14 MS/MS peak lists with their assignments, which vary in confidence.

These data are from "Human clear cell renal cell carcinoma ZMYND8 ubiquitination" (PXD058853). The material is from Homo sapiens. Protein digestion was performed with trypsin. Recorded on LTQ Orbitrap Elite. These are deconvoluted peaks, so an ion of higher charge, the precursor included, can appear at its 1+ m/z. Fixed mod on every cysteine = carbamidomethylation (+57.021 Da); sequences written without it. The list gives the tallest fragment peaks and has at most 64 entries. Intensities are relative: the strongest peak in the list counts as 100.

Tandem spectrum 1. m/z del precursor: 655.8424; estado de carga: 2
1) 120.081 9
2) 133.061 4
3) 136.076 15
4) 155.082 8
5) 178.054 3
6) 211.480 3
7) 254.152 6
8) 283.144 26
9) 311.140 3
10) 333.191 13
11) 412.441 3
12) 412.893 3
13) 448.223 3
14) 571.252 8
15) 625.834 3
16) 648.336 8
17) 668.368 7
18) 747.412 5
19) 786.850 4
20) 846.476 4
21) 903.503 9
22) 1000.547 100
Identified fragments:
333.191: y2+
448.223: y3+
648.336: y5+
747.412: y6+
846.476: y7+
903.503: y8+
1000.547: y9+
311.140: b2+
283.144: a2+
155.082: int(PG)
254.152: int(PGV)
120.081: imm. F
136.076: imm. Y
What it could be: {"FYPGVVTVDWK": "almost certain"}
Cleavage: one end was not made by the enzyme | Order not fixed by the main ion series: F1-Y2, T7-V8, W10-K11

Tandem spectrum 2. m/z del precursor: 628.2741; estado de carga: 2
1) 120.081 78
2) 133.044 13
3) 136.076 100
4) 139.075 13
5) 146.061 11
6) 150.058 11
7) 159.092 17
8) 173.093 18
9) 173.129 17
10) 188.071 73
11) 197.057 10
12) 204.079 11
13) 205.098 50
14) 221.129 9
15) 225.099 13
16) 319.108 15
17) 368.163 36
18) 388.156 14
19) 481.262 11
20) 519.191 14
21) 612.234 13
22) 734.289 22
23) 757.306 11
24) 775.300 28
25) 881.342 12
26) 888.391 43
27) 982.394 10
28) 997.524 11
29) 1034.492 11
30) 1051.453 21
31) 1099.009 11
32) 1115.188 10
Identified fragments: nothing assigned
What it could be: unidentified

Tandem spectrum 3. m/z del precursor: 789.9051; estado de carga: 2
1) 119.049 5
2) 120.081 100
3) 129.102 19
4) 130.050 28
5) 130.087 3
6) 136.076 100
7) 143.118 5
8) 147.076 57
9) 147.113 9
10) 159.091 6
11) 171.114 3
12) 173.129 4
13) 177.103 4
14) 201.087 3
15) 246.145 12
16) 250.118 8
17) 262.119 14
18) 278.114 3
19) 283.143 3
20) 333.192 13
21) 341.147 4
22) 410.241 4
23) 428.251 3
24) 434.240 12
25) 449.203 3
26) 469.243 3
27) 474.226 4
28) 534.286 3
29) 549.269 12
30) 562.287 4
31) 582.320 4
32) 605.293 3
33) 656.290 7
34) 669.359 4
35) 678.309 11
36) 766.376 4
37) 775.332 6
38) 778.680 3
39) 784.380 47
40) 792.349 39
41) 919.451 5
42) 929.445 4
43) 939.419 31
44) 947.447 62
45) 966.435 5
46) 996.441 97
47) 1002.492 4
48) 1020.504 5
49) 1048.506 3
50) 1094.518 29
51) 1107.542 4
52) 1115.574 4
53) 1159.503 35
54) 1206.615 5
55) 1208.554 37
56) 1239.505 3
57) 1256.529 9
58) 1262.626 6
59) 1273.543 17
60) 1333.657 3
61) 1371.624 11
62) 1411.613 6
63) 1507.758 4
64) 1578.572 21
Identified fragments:
147.076: y1+
246.145: y2+
171.114: b2+
428.251: b5+
1020.504: b10+
1262.626: b12+
1333.657: b13+
130.050: y1-NH3+
410.241: b5-H2O+
1002.492: b10-H2O+
1115.574: b11-H2O+
143.118: a2+
120.081: imm. F
What it could be: {"GIGTVTFEQSIEAVQ": "more likely than not"}

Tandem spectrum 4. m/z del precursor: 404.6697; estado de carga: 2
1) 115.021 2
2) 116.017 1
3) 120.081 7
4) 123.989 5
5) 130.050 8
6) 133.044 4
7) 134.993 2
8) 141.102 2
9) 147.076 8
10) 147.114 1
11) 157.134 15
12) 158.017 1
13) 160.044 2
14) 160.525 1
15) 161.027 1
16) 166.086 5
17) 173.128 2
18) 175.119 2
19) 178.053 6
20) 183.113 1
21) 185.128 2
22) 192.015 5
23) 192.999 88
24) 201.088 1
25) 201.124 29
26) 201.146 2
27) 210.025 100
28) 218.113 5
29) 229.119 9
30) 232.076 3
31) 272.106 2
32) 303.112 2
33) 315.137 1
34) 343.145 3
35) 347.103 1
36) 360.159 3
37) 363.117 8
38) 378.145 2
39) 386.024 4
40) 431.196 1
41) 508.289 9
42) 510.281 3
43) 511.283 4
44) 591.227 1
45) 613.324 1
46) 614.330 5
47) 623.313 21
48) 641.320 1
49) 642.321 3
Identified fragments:
147.076: y1+
218.113: y2+
378.145: y3+
229.119: b2+
360.159: b3+
431.196: b4+
591.227: b5+
130.050: y1-NH3+
201.088: y2-NH3+
201.124: a2+
133.044: imm. C(cam)
What it could be: {"DLMACAQ": "more likely than not"}

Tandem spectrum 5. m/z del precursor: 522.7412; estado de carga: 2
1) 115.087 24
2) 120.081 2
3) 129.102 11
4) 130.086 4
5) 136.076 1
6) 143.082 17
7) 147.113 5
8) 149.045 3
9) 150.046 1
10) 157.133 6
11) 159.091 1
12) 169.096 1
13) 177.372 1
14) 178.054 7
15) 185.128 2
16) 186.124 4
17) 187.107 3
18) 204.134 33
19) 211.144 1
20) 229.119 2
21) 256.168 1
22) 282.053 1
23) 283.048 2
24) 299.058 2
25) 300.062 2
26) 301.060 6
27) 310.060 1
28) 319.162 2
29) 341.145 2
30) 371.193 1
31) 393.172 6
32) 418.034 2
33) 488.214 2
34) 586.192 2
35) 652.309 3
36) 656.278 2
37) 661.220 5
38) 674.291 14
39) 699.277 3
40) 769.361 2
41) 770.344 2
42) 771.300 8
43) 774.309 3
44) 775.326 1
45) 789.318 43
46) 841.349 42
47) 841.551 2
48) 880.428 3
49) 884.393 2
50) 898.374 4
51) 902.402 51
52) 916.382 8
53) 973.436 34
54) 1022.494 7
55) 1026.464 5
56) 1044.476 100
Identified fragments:
147.113: y1+
204.134: y2+
341.145: y3+
488.214: y4+
674.291: y5+
789.318: y6+
902.402: y7+
973.436: y8+
143.082: b2+
256.168: b3+
371.193: b4+
841.349: b7+
898.374: b8+
129.102: y1-H2O+
130.086: y1-NH3+
186.124: y2-H2O+
187.107: y2-NH3+
656.278: y5-H2O+
884.393: y7-H2O+
115.087: a2+
1044.476: parent+
157.133: int(AI-CO)
185.128: int(AI)
229.119: int(ID)
586.192: int(DWFD[+21.9819])
120.081: imm. F
159.091: imm. W
What it could be: {"AAIDWFDGK + a sodium ion in place of a proton (+21.982 Da) (site open)": "highly likely"}

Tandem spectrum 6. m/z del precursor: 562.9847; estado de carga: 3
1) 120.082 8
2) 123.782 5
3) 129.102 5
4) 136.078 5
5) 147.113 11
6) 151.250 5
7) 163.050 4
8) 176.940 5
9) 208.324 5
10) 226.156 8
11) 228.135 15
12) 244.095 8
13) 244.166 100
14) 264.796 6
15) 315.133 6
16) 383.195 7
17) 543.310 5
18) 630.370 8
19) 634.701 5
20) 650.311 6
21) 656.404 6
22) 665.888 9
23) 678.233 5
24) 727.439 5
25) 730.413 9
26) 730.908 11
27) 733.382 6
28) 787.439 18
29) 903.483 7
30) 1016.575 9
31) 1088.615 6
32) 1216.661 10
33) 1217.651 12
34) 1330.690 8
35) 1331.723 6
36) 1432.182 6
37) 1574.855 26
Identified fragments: nothing assigned
What it could be: unassigned

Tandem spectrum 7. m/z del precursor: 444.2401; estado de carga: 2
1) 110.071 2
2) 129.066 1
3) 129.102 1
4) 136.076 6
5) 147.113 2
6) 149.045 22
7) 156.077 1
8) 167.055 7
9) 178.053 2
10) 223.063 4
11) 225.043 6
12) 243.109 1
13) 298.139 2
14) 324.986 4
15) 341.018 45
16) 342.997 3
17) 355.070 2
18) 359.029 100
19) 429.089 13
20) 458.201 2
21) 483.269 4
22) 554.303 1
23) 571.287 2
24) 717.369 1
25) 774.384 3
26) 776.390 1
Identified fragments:
483.269: y4+
554.303: y5+
717.369: y6+
774.384: y7+
136.076: imm. Y
What it could be: {"IGYAPNPR": "highly likely"}
Cleavage: one end was not made by the enzyme | Order not fixed by the main ion series: P5-R8

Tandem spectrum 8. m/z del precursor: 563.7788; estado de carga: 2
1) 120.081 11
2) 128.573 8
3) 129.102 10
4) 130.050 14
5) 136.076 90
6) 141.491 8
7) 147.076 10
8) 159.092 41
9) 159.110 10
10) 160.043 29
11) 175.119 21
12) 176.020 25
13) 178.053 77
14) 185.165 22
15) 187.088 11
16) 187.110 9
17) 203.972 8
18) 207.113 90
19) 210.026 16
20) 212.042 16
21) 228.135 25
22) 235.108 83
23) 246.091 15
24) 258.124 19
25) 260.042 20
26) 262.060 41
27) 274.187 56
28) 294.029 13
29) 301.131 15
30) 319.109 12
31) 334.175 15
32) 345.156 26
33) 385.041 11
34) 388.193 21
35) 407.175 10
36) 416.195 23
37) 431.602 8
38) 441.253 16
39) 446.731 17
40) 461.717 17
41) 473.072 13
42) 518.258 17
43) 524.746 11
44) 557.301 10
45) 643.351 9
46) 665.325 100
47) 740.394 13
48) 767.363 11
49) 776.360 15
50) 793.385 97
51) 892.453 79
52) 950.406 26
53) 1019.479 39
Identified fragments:
175.119: y1+
274.187: y2+
518.258: y4+
665.325: y5+
793.385: y6+
892.453: y7+
446.731: y7++
235.108: b2+
334.175: b3+
776.360: y6-NH3+
388.193: y6-H2O++
207.113: a2+
228.135: int(VQ)
120.081: imm. F
136.076: imm. Y
What it could be: {"AYVQFEDVR": "almost certain"}
Cleavage: one end was not made by the enzyme | Order not fixed by the main ion series: A1-Y2, E6-D7

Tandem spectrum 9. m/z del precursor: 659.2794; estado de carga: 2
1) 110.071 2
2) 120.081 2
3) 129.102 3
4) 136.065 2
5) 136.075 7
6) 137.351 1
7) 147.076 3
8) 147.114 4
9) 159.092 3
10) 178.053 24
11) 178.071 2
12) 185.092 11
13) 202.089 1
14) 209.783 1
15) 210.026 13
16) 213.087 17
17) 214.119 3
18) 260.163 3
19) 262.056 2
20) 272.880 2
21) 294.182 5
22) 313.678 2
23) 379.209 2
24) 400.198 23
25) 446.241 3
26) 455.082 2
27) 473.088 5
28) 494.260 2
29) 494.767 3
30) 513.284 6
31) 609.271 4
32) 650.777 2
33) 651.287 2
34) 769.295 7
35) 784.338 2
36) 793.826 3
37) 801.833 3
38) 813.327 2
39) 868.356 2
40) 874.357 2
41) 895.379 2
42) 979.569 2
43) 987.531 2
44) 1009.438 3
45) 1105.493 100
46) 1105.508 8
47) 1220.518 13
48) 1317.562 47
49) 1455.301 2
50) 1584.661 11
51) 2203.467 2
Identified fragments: nothing assigned
What it could be: no reliable match

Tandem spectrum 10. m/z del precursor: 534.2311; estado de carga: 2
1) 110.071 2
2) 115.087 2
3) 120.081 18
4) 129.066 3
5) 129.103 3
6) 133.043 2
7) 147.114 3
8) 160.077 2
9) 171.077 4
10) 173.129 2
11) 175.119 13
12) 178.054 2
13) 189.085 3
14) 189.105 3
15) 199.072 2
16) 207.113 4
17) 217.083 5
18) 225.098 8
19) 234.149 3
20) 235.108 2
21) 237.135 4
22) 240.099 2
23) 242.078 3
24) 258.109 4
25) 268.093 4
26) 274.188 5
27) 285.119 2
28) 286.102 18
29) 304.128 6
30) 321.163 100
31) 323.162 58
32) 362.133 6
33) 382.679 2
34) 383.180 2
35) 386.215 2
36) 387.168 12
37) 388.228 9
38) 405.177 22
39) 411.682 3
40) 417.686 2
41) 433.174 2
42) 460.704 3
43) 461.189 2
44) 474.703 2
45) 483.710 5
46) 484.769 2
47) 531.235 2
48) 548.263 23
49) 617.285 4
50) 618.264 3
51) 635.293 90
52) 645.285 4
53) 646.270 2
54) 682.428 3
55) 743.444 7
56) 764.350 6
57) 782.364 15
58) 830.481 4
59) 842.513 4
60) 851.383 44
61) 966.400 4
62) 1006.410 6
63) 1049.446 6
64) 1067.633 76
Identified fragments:
175.119: y1+
274.188: y2+
388.228: y3+
548.263: y4+
635.293: y5+
782.364: y6+
851.383: y7+
966.400: y8+
483.710: y8++
217.083: b2+
286.102: b3+
433.174: b4+
531.235: y4-NH3+
617.285: y5-H2O+
618.264: y5-NH3+
764.350: y6-H2O+
382.679: y6-H2O++
417.686: y7-NH3++
474.703: y8-H2O++
199.072: b2-H2O+
268.093: b3-H2O+
189.085: a2+
258.109: a3+
405.177: a4+
207.113: int(FS-CO)
235.108: int(FS)
304.128: int(S[-18.0106]FS)
120.081: imm. F
133.043: imm. C(cam)
What it could be: {"TDS[-18.0106]FSCNVR": "highly likely"}
Order not fixed by the main ion series: none

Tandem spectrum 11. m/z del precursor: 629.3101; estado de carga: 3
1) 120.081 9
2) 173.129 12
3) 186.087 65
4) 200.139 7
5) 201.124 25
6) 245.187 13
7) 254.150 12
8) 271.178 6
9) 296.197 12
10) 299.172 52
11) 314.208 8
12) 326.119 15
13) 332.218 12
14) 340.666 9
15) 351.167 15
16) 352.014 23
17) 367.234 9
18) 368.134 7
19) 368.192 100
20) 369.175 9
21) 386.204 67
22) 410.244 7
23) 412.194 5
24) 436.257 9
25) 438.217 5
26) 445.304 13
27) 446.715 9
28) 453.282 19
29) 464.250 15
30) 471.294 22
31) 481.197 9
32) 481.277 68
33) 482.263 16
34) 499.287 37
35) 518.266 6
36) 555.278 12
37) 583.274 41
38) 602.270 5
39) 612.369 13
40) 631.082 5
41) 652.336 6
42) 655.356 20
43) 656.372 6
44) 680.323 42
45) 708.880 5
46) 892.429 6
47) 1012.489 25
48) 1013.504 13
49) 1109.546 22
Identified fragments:
655.356: y5+
1012.489: y8+
1109.546: y9+
555.278: y9++
652.336: y11++
583.274: b5+
680.323: b6+
What it could be: {"PNEIEPPPPEMPPWQK": "more likely than not"}

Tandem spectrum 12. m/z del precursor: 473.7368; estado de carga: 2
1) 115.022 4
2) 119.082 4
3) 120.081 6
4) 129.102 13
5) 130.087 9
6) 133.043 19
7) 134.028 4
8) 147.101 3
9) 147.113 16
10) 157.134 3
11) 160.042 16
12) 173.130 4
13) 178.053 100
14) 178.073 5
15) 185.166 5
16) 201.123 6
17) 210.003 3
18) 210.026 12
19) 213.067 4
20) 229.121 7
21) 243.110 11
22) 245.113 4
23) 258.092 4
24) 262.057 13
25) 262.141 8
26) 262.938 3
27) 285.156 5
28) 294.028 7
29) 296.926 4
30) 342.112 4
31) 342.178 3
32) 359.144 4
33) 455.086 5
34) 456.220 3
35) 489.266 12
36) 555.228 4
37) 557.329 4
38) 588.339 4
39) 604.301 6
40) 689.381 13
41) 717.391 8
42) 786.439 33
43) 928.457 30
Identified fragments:
147.113: y1+
262.141: y2+
489.266: y4+
588.339: y5+
689.381: y6+
786.439: y7+
258.092: b2+
359.144: b3+
129.102: y1-H2O+
130.087: y1-NH3+
245.113: y2-NH3+
555.228: b5-NH3+
133.043: a1+
What it could be: {"CPTVNLDK": "almost certain"}
Cleavage: one end was not made by the enzyme | Order not fixed by the main ion series: N5-L6

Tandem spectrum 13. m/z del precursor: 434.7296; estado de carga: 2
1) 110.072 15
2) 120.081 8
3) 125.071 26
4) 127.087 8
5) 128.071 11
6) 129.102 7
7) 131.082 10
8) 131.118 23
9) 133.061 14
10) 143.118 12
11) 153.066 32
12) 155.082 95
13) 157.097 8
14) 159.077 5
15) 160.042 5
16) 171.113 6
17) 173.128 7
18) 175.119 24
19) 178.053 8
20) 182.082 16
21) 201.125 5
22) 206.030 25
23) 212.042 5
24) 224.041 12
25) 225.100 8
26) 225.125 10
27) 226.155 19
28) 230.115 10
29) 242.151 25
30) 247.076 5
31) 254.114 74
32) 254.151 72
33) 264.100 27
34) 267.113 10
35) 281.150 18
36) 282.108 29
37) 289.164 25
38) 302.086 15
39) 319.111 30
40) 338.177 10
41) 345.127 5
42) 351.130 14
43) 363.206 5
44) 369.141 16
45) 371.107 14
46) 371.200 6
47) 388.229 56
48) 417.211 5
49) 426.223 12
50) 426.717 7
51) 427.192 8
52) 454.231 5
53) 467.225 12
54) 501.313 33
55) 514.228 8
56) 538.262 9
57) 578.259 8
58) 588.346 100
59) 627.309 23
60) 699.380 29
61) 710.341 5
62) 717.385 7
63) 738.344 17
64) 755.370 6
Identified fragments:
427.192: y4+
514.228: y5+
627.309: y6+
755.370: y7+
242.151: b2+
738.344: y7-NH3+
225.125: b2-NH3+
426.223: parent-NH3++
110.072: imm. H
What it could be: {"LQISHEAA": "highly likely"}
Cleavage: one end was not made by the enzyme | Order not fixed by the main ion series: H5-A8

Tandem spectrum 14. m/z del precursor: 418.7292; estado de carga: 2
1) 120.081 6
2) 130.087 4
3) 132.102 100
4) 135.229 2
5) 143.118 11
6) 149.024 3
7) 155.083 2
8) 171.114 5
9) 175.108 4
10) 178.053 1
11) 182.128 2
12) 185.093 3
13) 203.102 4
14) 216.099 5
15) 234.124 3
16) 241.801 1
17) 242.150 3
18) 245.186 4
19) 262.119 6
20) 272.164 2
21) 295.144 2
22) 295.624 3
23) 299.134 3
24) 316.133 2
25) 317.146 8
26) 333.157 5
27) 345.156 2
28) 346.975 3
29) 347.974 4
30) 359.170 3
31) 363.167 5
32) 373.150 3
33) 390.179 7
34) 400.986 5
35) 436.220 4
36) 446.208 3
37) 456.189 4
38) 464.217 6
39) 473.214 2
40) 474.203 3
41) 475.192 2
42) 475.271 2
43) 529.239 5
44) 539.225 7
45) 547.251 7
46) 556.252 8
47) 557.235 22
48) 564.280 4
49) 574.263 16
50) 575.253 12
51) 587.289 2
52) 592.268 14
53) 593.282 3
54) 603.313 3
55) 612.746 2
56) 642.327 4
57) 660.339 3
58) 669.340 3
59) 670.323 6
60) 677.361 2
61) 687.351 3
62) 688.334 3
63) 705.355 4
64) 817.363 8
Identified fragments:
132.102: y1+
245.186: y2+
203.102: b2+
317.146: b3+
464.217: b4+
592.268: b6+
705.355: b7+
185.093: b2-H2O+
299.134: b3-H2O+
446.208: b4-H2O+
574.263: b6-H2O+
575.253: b6-NH3+
687.351: b7-H2O+
688.334: b7-NH3+
175.108: a2+
436.220: a4+
564.280: a6+
677.361: a7+
143.118: int(GI-CO)
171.114: int(GI)
216.099: int(TN)
234.124: int(NF-CO)
242.150: int(AGI)
262.119: int(NF)
333.157: int(NFA)
345.156: int(TNF-H2O)
363.167: int(TNF)
390.179: int(NFAG)
120.081: imm. F
What it could be: {"TTNFAGIL": "highly likely"}
Cleavage: one end was not made by the enzyme | Order not fixed by the main ion series: A5-G6